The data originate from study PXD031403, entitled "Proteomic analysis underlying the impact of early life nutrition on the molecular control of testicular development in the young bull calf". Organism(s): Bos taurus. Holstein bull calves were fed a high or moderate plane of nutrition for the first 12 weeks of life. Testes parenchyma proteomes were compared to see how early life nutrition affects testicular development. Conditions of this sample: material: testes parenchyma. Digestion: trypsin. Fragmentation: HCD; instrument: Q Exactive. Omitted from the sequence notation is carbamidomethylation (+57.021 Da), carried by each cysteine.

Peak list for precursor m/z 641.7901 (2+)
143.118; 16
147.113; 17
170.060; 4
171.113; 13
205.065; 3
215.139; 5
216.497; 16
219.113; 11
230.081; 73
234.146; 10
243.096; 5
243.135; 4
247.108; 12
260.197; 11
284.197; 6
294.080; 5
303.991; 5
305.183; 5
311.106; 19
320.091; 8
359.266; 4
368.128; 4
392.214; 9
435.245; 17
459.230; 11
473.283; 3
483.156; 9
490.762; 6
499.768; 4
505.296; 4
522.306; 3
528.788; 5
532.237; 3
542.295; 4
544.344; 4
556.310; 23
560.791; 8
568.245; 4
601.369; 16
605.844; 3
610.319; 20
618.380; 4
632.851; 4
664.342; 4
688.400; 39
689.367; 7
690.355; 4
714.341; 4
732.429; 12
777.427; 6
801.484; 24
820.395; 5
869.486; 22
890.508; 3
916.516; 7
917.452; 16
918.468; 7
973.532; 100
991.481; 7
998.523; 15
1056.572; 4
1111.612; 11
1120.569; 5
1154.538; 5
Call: SDYPMTDGQLR - very likely, 90%
Modifications: none
Monoisotopic mass: 1281.5660 Da
Error: -0.2 ppm
Cleavages seen: 3 of 10
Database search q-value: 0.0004
Neutral mass: 1281.566 Da
Identified fragments:
143.118; 16 = ?
147.113; 17 = ?
170.060; 4 = ?
171.113; 13 = ?
205.065; 3 = ?
215.139; 5 = ?
216.497; 16 = ?
219.113; 11 = ?
230.081; 73 = ?
234.146; 10 = ?
243.096; 5 = ?
243.135; 4 = ?
247.108; 12 = ?
260.197; 11 = ?
284.197; 6 = ?
294.080; 5 = ?
303.991; 5 = ?
305.183; 5 = ?
311.106; 19 = ?
320.091; 8 = ?
359.266; 4 = ?
368.128; 4 = ?
392.214; 9 = ?
435.245; 17 = ?
459.230; 11 = y8++
473.283; 3 = y4+
483.156; 9 = ?
490.762; 6 = ?
499.768; 4 = ?
505.296; 4 = ?
522.306; 3 = ?
528.788; 5 = ?
532.237; 3 = ?
542.295; 4 = ?
544.344; 4 = ?
556.310; 23 = ?
560.791; 8 = ?
568.245; 4 = ?
601.369; 16 = ?
605.844; 3 = ?
610.319; 20 = ?
618.380; 4 = ?
632.851; 4 = ?
664.342; 4 = ?
688.400; 39 = ?
689.367; 7 = ?
690.355; 4 = ?
714.341; 4 = ?
732.429; 12 = ?
777.427; 6 = ?
801.484; 24 = ?
820.395; 5 = y7+
869.486; 22 = ?
890.508; 3 = ?
916.516; 7 = ?
917.452; 16 = y8+
918.468; 7 = ?
973.532; 100 = ?
991.481; 7 = ?
998.523; 15 = ?
1056.572; 4 = ?
1111.612; 11 = ?
1120.569; 5 = ?
1154.538; 5 = ?
Probable second peptide in the scan: YM[Oxidation]GDLSGGQVLK/2 at m/z 642.32, with y1+ 147.11, y2+ 260.20, b2+ 311.11, y3+ 359.27, b3+ 368.13, b4+ 483.16, y5+ 544.34, y6+ 601.37, y7+ 688.40, y8+ 801.48, y9+ 916.52, y10+ 973.53, y11+ 1120.57